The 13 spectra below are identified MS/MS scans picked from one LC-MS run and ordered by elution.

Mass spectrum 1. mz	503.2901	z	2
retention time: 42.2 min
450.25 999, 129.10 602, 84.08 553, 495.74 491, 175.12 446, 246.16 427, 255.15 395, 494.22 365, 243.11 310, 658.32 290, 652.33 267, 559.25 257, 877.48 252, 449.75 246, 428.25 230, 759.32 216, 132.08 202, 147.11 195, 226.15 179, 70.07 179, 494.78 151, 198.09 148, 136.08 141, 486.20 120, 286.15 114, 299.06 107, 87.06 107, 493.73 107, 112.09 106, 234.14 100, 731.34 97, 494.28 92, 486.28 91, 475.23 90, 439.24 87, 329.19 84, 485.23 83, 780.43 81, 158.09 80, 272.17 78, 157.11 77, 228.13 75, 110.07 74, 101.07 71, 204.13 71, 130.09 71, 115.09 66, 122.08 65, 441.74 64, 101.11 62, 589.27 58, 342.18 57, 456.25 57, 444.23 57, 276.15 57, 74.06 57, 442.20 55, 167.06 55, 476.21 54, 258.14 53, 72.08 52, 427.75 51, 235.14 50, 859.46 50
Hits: {"KPKPASYSK": "almost certain"}
Molecular formula: C46H76N12O13; Precursor mass error: +0.2 ppm; Bond coverage: 5 of 8
What each peak is: 129.10 y1-H2O; 84.08 imm(K-NH3); 652.33 y6; 877.48 y8; 147.11 y1; 226.15 b2; 70.07 imm(P); 494.78 precursor-NH3++; 136.08 imm(Y); 234.14 y2; 494.28 precursor-H2O++; 439.24 y8++; 780.43 y7; 130.09 y1-NH3; 101.11 a1; 859.46 b8

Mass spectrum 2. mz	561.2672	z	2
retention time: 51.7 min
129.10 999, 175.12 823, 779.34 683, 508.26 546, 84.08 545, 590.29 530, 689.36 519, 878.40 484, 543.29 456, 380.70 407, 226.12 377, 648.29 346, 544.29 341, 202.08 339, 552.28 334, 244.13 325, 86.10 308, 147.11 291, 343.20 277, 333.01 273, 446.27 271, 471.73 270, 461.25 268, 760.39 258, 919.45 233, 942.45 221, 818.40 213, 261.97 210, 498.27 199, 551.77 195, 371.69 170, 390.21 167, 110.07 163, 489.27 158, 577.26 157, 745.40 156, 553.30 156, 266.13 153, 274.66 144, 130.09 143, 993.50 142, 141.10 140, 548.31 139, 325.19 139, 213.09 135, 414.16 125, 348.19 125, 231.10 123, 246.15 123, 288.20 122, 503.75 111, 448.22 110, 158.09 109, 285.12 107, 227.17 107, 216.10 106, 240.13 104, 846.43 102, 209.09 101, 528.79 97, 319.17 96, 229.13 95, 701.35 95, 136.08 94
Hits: {"DKVMAEASDR": "almost certain"}
Molecular formula: C44H76N14O18S; Precursor mass error: +1.4 ppm; Bond coverage: 7 of 9
What each peak is: 175.12 y1; 779.34 y7; 84.08 imm(K-NH3); 878.40 y8; 226.12 b2-H2O; 648.29 y6; 244.13 b2; 343.20 b3; 577.26 y5; 325.19 b3-H2O; 503.75 y9++; 448.22 y4; 158.09 y1-NH3

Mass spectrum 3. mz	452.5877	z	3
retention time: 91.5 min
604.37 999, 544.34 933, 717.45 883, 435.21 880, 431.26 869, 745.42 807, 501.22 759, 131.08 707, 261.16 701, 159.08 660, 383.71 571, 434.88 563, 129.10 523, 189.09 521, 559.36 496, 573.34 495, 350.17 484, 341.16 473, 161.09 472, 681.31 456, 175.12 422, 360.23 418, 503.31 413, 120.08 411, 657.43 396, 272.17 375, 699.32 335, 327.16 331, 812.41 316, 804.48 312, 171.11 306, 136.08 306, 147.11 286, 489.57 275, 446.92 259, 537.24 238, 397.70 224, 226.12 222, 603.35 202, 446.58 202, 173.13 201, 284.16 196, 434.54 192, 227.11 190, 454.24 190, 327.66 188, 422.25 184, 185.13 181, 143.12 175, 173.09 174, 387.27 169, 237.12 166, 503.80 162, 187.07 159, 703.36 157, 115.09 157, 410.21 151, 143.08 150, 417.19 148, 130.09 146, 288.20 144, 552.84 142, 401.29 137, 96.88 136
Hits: {"SRPC[Carbamidomethyl]PTLLAVNK": "almost certain"}
Molecular formula: C58H102N18O17S; Precursor mass error: +1.6 ppm; Bond coverage: 7 of 11
What each peak is: 544.34 y5; 431.26 y4; 501.22 b4; 131.08 y2++; 261.16 y2; 129.10 y1-H2O; 350.17 b6++; 341.16 b6-H2O++; 681.31 b6-H2O; 360.23 y3; 657.43 y6; 699.32 b6; 812.41 b7; 147.11 y1; 446.92 precursor-H2O+++ 13C; 397.70 b7-H2O++; 446.58 precursor-H2O+++; 227.11 b2-NH3; 454.24 b8-H2O++; 130.09 y1-NH3

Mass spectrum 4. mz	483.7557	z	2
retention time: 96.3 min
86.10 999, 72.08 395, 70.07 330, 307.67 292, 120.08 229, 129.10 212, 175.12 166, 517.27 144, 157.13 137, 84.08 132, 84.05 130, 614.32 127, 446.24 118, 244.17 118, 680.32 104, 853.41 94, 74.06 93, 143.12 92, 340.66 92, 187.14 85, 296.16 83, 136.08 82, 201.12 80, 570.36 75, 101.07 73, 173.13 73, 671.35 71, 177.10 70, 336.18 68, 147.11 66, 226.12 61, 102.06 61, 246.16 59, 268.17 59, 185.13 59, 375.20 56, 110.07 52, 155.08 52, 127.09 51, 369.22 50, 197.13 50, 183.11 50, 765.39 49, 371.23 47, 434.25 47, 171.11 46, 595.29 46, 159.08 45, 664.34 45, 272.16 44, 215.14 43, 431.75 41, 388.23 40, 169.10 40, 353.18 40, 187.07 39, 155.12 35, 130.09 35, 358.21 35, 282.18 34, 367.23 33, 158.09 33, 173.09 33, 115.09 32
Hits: {"[Gln->pyro-Glu]-QLAGPAAEAR": "almost certain"}
Molecular formula: C41H67N13O14; Precursor mass error: +3.9 ppm; Bond coverage: 7 of 9
What each peak is: 86.10 imm(L/I); 70.07 imm(P); 307.67 y6++; 175.12 y1; 517.27 y5; 157.13 internal LA-CO; 84.05 a1; 614.32 y6; 446.24 y4; 296.16 b3; 101.07 imm(Q); 671.35 y7; 336.18 y7++; 226.12 internal AGP; 102.06 imm(E); 246.16 y2; 268.17 a3; 185.13 internal LA; 375.20 y3; 155.08 internal GP; 127.09 internal GP-CO; 197.13 a2; 169.10 internal PA; 353.18 b4; 158.09 y1-NH3

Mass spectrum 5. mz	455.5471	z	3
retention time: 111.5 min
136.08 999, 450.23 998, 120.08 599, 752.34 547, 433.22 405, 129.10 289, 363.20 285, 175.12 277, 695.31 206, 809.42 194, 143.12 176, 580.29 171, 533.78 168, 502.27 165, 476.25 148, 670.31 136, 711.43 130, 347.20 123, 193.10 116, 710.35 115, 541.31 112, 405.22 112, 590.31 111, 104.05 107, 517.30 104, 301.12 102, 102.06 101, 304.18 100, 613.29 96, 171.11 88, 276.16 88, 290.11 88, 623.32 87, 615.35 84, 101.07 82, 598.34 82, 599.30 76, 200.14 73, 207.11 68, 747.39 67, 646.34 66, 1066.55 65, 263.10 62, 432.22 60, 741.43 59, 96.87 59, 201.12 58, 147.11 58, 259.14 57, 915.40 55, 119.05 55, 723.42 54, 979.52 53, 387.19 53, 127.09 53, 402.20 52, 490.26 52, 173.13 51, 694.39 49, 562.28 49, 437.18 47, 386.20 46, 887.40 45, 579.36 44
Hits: {"RFEFDGYSSTR": "almost certain"}
Molecular formula: C60H85N17O20; Precursor mass error: +2.8 ppm; Bond coverage: 9 of 10
What each peak is: 136.08 imm(Y); 450.23 y4; 120.08 imm(F); 752.34 b6; 433.22 b3; 363.20 y3; 175.12 y1; 695.31 b5; 580.29 b4; 670.31 y6; 102.06 imm(E); 304.18 b2; 613.29 y5; 276.16 y2; 263.10 internal FD; 432.22 y4-H2O; 259.14 y2-NH3; 915.40 b7; 562.28 b4-H2O; 887.40 a7

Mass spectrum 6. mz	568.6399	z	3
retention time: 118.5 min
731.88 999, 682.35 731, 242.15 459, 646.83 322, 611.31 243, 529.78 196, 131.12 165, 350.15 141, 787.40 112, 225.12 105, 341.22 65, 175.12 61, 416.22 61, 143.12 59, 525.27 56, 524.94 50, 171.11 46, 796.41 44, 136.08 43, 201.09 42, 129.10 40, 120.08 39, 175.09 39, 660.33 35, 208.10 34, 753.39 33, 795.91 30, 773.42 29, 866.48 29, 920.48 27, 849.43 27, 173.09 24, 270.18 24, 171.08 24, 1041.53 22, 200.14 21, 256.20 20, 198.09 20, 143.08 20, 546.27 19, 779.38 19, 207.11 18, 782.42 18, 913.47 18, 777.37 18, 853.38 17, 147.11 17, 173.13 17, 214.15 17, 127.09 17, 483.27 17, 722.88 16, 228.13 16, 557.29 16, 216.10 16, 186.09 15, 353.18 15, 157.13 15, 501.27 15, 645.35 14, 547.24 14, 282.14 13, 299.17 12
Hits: {"LQVAAYGAMQVRPGSR": "almost certain"}
Molecular formula: C73H122N24O21S; Precursor mass error: +2.4 ppm; Bond coverage: 9 of 15
What each peak is: 731.88 y14++; 682.35 y13++; 242.15 b2; 646.83 y12++; 611.31 y11++; 529.78 y10++; 787.40 y15-NH3++; 225.12 b2-NH3; 341.22 b3; 175.12 y1; 416.22 y4; 143.12 internal VA-CO; 171.11 internal VA; 796.41 y15++ 13C; 136.08 imm(Y); 795.91 y15++; 1041.53 y10-NH3; 200.14 internal QV-CO; 143.08 internal AA; 782.42 y7-NH3; 913.47 y8-NH3; 214.15 a2; 722.88 y14-H2O++; 228.13 internal QV; 501.27 y9++; 299.17 internal QVA

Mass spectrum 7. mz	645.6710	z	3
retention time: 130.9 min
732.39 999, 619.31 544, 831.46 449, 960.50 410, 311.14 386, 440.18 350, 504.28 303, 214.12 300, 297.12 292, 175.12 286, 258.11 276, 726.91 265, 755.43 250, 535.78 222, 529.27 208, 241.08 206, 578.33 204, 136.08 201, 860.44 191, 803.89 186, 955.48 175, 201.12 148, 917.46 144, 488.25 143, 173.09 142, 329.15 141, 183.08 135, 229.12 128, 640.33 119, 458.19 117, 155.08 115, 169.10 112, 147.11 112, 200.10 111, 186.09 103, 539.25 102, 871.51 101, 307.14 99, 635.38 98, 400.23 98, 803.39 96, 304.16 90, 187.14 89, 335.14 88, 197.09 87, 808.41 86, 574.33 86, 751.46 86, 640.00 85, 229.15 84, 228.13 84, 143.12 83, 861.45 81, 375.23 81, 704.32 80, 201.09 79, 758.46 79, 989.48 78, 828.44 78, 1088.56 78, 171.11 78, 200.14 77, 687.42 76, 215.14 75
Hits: {"[Gln->pyro-Glu]-QGQEGPSLGQVTLKPGEAR": "highly likely"}
Molecular formula: C82H135N25O29; Precursor mass error: +2.8 ppm; Bond coverage: 7 of 18
What each peak is: 297.12 b3; 175.12 y1; 726.91 y14++; 755.43 y15++; 529.27 y5; 578.33 y11++; 640.33 y6-NH3; 871.51 y8; 640.00 precursor-NH3+++
Probably mixed in: EAQEVLDSLER (2+, m/z 644.82): 201.09 b2; 304.16 y2; 329.15 b3; 458.19 b4; 504.28 y4; 619.31 y5; 732.39 y6; 831.46 y7; 960.50 y8; 1088.56 y9

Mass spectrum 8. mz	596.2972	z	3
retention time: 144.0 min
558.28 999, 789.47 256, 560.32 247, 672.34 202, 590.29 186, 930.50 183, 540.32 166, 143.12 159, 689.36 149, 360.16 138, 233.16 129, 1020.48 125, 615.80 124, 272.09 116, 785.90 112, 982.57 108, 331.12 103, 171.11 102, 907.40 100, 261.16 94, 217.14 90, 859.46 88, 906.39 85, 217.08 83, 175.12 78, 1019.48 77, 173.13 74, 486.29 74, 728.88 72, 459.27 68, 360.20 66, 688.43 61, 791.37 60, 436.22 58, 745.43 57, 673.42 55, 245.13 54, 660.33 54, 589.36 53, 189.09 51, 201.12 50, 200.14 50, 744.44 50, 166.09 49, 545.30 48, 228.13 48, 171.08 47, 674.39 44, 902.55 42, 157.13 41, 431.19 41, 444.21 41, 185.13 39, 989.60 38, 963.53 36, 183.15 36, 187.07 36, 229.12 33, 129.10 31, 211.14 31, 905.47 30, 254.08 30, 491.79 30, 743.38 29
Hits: {"TDNLLDPFPEEANRR": "almost certain"}
Molecular formula: C76H119N23O27; Precursor mass error: +2.9 ppm; Bond coverage: 7 of 14
What each peak is: 558.28 y9++; 672.34 y11++; 590.29 precursor-H2O+++; 360.16 internal DPF; 615.80 y10++; 785.90 y13++; 331.12 b3; 217.08 b2; 175.12 y1; 728.88 y12++; 436.22 y7++; 189.09 a2; 444.21 b4
Probably mixed in: DSSITVTELVK (2+, m/z 596.33): 589.36 y5; 688.43 y6; 789.47 y7; 902.55 y8

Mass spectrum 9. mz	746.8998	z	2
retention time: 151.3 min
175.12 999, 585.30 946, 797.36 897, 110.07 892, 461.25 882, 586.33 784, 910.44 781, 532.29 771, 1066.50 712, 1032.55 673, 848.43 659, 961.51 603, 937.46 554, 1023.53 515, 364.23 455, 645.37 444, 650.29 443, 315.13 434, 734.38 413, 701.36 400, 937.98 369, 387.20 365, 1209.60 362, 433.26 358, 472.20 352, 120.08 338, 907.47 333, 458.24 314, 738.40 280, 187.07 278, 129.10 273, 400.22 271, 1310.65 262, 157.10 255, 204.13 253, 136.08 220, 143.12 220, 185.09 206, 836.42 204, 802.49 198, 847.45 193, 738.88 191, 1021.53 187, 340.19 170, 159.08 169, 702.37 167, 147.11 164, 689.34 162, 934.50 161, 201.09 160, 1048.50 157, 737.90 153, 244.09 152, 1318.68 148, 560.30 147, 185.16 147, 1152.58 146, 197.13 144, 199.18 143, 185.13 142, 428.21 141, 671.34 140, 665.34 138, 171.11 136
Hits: {"[Gln->pyro-Glu]-QLVHALFDKAPDR": "almost certain"}
Molecular formula: C68H105N19O19; Precursor mass error: +1.1 ppm; Bond coverage: 9 of 12
What each peak is: 175.12 y1; 585.30 y10++; 110.07 imm(H); 461.25 b4; 586.33 y5; 532.29 b5; 1032.55 y9; 848.43 y7; 961.51 y8; 645.37 b6; 701.36 y6; 387.20 y3; 433.26 a4; 120.08 imm(F); 907.47 b8; 458.24 y4; 737.90 precursor-H2O++; 1318.68 b12; 1152.58 y10-NH3; 197.13 a2; 185.13 internal AL
Probably mixed in: SPTGEIIFGGETMR (2+, m/z 747.86): 185.09 b2; 472.20 b5; 650.29 y6; 797.36 y7; 910.44 y8; 1023.53 y9; 1209.60 y11; 1310.65 y12

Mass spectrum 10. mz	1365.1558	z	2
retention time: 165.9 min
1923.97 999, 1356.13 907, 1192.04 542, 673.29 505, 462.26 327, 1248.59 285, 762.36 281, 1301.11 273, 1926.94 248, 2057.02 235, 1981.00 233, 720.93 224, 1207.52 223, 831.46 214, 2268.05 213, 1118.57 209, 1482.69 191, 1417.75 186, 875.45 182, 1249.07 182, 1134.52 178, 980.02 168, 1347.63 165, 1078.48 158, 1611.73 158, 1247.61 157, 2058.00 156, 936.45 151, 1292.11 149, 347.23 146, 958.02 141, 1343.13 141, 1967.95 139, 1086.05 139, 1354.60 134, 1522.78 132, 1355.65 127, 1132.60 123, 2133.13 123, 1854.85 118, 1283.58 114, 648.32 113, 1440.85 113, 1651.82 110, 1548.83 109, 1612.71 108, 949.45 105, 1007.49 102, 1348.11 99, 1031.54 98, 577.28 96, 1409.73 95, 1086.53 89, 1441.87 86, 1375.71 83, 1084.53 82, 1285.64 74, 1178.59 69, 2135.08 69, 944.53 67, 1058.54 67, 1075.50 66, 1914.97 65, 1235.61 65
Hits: {"TREGNDLYEEFKESGVINADDLSK": "almost certain"}
Molecular formula: C116H181N31O45; Precursor mass error: +5.2 ppm; Bond coverage: 17 of 23
What each peak is: 1356.13 precursor-H2O++; 1192.04 b21++; 673.29 b6; 462.26 y4; 1248.59 b22++; 762.36 y7; 2057.02 y18; 1207.52 b10; 2268.05 b20; 1118.57 y11; 1482.69 b12; 875.45 y8; 1134.52 b20++; 1078.48 b9; 1611.73 b13; 1247.61 y12; 1292.11 b23++; 347.23 y3; 1967.95 b17; 1354.60 b11; 1522.78 y14; 1854.85 b16; 1283.58 b23-NH3++; 648.32 y6; 1651.82 y15; 949.45 b8; 1031.54 y10; 577.28 y5; 1086.53 y19++; 1375.71 y13

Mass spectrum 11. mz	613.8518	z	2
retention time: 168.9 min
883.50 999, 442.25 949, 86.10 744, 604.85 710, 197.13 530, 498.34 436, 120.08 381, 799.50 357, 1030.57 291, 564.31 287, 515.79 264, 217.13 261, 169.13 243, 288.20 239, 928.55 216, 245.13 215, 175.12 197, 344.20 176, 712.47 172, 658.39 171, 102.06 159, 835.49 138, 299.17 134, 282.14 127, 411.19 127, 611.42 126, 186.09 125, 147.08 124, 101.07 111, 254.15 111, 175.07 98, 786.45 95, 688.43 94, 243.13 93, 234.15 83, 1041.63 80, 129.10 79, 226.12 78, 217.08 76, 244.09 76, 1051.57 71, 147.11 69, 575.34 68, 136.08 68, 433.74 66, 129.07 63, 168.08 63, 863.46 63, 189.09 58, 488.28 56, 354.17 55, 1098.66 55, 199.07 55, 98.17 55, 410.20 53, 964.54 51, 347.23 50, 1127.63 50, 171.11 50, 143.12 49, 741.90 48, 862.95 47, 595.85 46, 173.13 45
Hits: {"VPFPQGLAELR": "almost certain"}
Molecular formula: C57H91N15O15; Precursor mass error: +5.8 ppm; Bond coverage: 8 of 10
What each peak is: 883.50 y8; 442.25 y8++; 86.10 imm(L/I); 197.13 b2; 120.08 imm(F); 1030.57 y9; 564.31 y10++; 515.79 y9++; 217.13 internal PF-CO; 169.13 a2; 288.20 y2; 245.13 internal PF; 175.12 y1; 344.20 b3; 658.39 y6; 102.06 imm(E); 299.17 internal QGL; 186.09 internal QG; 101.07 imm(Q); 786.45 y7; 243.13 internal EL; 226.12 internal PQ; 433.74 y8-NH3++; 488.28 y4; 1127.63 y10; 171.11 internal GL; 143.12 internal GL-CO

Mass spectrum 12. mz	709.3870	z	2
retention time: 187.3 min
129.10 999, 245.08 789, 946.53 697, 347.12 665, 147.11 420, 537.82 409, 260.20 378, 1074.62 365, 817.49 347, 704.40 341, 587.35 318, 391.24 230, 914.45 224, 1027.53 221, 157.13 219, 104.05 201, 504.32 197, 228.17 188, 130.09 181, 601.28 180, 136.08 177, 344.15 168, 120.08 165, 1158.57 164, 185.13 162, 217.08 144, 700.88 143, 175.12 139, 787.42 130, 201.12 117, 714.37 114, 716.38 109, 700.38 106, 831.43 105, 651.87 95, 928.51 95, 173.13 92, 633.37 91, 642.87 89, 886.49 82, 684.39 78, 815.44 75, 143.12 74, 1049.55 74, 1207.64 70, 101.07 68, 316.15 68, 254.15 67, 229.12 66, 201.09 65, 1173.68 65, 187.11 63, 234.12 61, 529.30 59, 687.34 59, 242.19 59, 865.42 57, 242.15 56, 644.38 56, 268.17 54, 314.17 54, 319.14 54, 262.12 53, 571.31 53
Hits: {"DEVKEIAEIMLK": "almost certain"}
Molecular formula: C62H108N14O21S; Precursor mass error: +4.2 ppm; Bond coverage: 11 of 11
What each peak is: 129.10 y1-H2O; 245.08 b2; 946.53 y8; 147.11 y1; 537.82 y9++; 260.20 y2; 1074.62 y9; 817.49 y7; 704.40 y6; 587.35 y10++; 391.24 y3; 914.45 b8; 1027.53 b9; 157.13 internal IA-CO; 104.05 imm(M); 504.32 y4; 228.17 internal VK; 130.09 y1-NH3; 601.28 b5; 344.15 b3; 1158.57 b10; 185.13 internal IA; 217.08 a2; 700.88 precursor-NH3++; 201.12 internal EV-CO; 714.37 b6; 700.38 precursor-H2O++; 651.87 y11++; 928.51 y8-H2O; 633.37 y5; 642.87 y11-H2O++; 316.15 a3; 229.12 internal EV; 201.09 internal AE; 529.30 y9-NH3++; 242.19 y2-H2O; 314.17 internal EIA

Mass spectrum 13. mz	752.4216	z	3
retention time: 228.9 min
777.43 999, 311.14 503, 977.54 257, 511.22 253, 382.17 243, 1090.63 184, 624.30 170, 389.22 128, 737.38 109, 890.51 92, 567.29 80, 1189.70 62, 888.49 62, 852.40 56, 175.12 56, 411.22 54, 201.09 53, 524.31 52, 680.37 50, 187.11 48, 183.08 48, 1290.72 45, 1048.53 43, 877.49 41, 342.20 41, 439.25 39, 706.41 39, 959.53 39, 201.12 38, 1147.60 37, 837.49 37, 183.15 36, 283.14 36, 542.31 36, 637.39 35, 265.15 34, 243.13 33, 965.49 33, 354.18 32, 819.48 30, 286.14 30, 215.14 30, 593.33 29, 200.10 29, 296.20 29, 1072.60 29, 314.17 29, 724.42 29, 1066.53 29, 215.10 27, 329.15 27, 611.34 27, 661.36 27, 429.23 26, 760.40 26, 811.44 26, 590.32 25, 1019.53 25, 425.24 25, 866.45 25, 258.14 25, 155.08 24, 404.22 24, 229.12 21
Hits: {"[Gln->pyro-Glu]-QAQAELIDLTVLSLPLYTQR": "highly likely"}
Molecular formula: C102H167N25O32; Precursor mass error: +9.8 ppm; Bond coverage: 17 of 19
What each peak is: 777.43 y6; 311.14 b3; 977.54 y8; 511.22 b5; 382.17 b4; 1090.63 y9; 624.30 b6; 389.22 y6++; 737.38 b7; 890.51 y7; 567.29 y4; 1189.70 y10; 175.12 y1; 201.09 internal AE; 680.37 y5; 183.08 b2; 1048.53 b10-H2O; 342.20 internal LID; 959.53 y8-H2O; 201.12 internal TV; 1147.60 b11-H2O; 283.14 a3; 243.13 internal EL; 965.49 b9; 354.18 a4; 215.14 internal LT; 200.10 internal AQ; 1072.60 y19++; 314.17 internal AEL; 1066.53 b10; 329.15 internal QAE; 429.23 internal DLTV; 760.40 y6-NH3; 155.08 a2; 404.22 y3; 229.12 internal ID

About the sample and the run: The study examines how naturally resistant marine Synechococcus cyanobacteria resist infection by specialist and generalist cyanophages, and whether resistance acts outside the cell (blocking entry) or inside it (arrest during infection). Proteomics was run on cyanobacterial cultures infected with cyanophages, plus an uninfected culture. Sample details: organism: Synechococcus; treatment: cyanophage infection. The proteins were cleaved with trypsin. Fragment spectra were generated by HCD and measured on Q Exactive.